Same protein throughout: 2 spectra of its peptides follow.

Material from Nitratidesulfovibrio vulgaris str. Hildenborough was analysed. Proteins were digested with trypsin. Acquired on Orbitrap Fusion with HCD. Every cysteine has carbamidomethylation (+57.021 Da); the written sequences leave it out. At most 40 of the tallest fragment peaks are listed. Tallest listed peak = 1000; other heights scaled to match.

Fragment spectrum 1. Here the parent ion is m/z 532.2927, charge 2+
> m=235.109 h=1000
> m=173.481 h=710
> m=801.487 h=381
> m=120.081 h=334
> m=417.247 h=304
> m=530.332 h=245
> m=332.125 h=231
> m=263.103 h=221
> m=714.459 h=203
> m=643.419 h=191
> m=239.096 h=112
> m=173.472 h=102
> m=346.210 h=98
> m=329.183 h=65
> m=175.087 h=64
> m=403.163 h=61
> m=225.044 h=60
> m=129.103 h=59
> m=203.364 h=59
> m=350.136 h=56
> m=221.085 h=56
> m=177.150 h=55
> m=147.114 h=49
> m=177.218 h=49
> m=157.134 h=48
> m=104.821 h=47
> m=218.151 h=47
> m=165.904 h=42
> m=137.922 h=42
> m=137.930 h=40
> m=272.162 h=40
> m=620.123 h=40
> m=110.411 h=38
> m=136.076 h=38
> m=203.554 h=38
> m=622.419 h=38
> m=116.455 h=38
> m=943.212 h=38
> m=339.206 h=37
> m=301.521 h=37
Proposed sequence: DFSALIAQAK (confidence 0.99)
Ions assigned:
m/z 120.08: Imm-F
m/z 129.10: y1-H2O
m/z 147.11: y1
m/z 218.15: y2
m/z 235.11: a2
m/z 263.10: b2
m/z 272.16: int SAL
m/z 329.18: y3-NH3
m/z 332.13: b3-H2O
m/z 346.21: y3
m/z 350.14: b3
m/z 403.16: b4-H2O
m/z 417.25: y4
m/z 530.33: y5
m/z 643.42: y6
m/z 714.46: y7
m/z 801.49: y8

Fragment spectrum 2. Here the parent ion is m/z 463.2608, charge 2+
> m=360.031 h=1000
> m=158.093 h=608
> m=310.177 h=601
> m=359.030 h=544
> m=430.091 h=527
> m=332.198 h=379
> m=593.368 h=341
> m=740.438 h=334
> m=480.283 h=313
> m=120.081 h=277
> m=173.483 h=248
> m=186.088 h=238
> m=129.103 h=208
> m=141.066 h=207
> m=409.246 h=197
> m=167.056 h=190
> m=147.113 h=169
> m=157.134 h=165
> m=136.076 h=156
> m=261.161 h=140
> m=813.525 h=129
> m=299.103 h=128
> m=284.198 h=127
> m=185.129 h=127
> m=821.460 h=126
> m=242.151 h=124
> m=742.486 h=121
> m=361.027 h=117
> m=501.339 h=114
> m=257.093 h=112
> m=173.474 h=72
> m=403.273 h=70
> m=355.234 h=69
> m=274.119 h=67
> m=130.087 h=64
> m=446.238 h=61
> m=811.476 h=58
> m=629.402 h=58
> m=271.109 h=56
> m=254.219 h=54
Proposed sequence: NAFLAVYK (confidence 0.99)
Ions assigned:
m/z 120.08: Imm-F
m/z 129.10: y1-H2O
m/z 130.09: y1-NH3
m/z 136.08: Imm-Y
m/z 147.11: y1
m/z 158.09: a2
m/z 186.09: b2
m/z 284.20: int LAV
m/z 310.18: y2
m/z 332.20: int AFL
m/z 409.25: y3
m/z 446.24: b4
m/z 480.28: y4
m/z 593.37: y5
m/z 740.44: y6
m/z 811.48: y7
Likely interfering peptide: LAIQLLQK, charge 2, m/z 463.81; its peaks: b2 185.13, y4 501.34, y5 629.40, y6 742.49, y7 813.53

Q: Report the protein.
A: Hydroxylamine reductase (hcp, P31101).

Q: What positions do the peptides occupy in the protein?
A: NAFLAVYK (96-103), DFSALIAQAK (350-359).

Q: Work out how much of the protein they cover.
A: The protein has 553 residues and they cover 18 of them (3%).